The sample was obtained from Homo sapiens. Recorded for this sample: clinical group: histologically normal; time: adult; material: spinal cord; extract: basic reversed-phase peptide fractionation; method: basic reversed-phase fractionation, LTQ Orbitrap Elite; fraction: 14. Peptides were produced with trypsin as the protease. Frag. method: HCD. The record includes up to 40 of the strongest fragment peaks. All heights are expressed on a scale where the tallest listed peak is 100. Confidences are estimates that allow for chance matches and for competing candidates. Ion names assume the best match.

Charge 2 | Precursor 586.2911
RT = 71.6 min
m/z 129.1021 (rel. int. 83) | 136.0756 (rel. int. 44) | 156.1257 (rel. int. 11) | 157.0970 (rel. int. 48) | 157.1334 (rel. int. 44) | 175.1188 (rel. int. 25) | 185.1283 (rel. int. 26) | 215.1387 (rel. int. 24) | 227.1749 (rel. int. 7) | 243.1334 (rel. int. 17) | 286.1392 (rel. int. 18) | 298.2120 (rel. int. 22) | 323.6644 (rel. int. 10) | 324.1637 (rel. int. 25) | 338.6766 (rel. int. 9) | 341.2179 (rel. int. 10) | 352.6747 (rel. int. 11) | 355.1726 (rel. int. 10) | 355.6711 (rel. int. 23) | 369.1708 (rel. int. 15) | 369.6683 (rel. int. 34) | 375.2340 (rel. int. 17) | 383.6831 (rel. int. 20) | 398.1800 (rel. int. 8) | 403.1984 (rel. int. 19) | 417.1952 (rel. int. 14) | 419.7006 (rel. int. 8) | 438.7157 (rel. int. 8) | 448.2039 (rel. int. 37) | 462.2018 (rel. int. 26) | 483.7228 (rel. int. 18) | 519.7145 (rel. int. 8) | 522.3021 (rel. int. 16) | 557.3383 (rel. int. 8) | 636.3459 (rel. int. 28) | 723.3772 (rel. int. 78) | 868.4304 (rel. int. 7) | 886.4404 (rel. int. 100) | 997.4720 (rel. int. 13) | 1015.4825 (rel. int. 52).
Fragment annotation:
y1 175.1188
y3 375.2340
y4 522.3021
y5 636.3459
y6 723.3772
y7 886.4404
y8 1015.4825
b1 157.0970
b2 286.1392
y7-H2O 868.4304
a1 129.1021
imm(Y) 136.0756
Leading candidate: [Carbamyl]-LEYSNFSIR
Assignment confidence: 99%
Mods: carbamylation on the N-terminus
Cleavages seen: 7 of 8
Protein's organism: Homo sapiens
Observed mass: 1170.568 Da